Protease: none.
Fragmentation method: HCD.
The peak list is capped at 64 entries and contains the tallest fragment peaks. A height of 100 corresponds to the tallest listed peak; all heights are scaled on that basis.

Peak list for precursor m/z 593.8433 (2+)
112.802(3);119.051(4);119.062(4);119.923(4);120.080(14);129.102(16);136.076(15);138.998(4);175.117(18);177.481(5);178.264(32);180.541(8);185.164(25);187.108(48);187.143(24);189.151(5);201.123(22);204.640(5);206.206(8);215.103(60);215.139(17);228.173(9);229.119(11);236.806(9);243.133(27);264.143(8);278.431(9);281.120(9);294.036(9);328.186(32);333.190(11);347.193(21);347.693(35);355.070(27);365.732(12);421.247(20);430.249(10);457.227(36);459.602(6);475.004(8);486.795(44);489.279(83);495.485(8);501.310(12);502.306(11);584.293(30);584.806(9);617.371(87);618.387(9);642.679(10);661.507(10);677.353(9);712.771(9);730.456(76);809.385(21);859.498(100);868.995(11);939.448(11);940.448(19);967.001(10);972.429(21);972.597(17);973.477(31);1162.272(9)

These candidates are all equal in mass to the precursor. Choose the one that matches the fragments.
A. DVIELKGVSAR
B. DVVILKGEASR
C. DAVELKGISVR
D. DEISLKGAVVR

A, i.e. DVIELKGVSAR. The b and y ions that match come to 13 for A, 5 for B, 1 for C and 2 for D.

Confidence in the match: confident
What each peak is:
mz,ion
175.12,y(1)
333.19,y(3)
489.28,y(5)
617.37,y(6)
730.46,y(7)
365.73,y(7)²⁺
859.50,y(8)
430.25,y(8)²⁺
972.60,y(9)
486.80,y(9)²⁺
215.10,b(2)
328.19,b(3)
457.23,b(4)
421.25,y(8)-H2O²⁺
187.11,a(2)
215.14,int(IE-CO)
243.13,int(IE)